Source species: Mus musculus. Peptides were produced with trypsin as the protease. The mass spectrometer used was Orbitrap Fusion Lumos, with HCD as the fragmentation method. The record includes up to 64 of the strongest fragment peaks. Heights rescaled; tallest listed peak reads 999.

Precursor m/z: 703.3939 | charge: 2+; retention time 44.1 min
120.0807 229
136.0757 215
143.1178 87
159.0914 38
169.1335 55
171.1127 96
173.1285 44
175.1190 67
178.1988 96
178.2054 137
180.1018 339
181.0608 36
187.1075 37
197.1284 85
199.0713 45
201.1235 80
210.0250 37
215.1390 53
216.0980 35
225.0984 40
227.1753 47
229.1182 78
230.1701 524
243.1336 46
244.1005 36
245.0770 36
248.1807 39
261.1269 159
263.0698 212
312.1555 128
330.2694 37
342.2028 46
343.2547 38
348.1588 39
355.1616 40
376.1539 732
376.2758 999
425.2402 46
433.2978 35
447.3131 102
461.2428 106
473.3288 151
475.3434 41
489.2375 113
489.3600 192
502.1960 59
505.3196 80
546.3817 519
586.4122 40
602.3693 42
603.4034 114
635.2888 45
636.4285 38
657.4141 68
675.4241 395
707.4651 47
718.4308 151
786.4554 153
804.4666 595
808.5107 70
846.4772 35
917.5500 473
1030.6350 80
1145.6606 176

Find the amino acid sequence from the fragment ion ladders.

The precursor at m/z 703.3939 with charge 2+ has a neutral mass of 1404.773 Da.

y series | from C-terminus | start H2O + H+ (19.018):
y1 376.2758: +357.2580 = K(+229.16)
y2 489.3600: +113.0842 = L/I
y3 546.3817: +57.0217 = G
y4 675.4241: +129.0424 = E
y5 804.4666: +129.0425 = E
y6 917.5500: +113.0834 = L/I
y7 1030.6350: +113.0850 = L/I
y8 1145.6606: +115.0256 = D
What remains between the final y ion and the whole peptide (MH+)? 260.12 = possibly L/I + M(+15.99), or P + Y

b ladder, starting at 1.007 for a proton, read from the N-terminus:
b2 261.1269: +260.1196 = possibly L/I + M(+15.99), or P + Y
b3 376.1539: +115.0270 = D
b4 489.2375: +113.0836 = L/I

Partial sequence: <260.1196>DLLEEGLK(+229.16). L stands for leucine or isoleucine, which have the same mass.

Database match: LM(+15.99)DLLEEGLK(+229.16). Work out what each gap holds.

- LM(+15.99): calculated 260.119, observed 260.1196
Its calculated mass is 1404.774 Da, and the precursor gives 1404.773.

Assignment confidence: confident, 99%
Ion assignments:
143.1178 int GL-CO
171.1127 int GL
197.1284 b2-CH4SO
201.1235 int DL-CO
215.1390 int LE-CO
227.1753 int LL
229.1182 int DL
230.1701 intact tag
243.1336 int LE
261.1269 b2
263.0698 int M(+15.99)D
312.1555 b3-CH4SO
342.2028 int DLL
348.1588 a3
376.1539 b3
376.2758 y1
425.2402 b4-CH4SO
461.2428 a4
489.2375 b4
489.3600 y2
546.3817 y3
657.4141 y4-H2O
675.4241 y4
786.4554 y5-H2O
804.4666 y5
917.5500 y6
1030.6350 y7
1145.6606 y8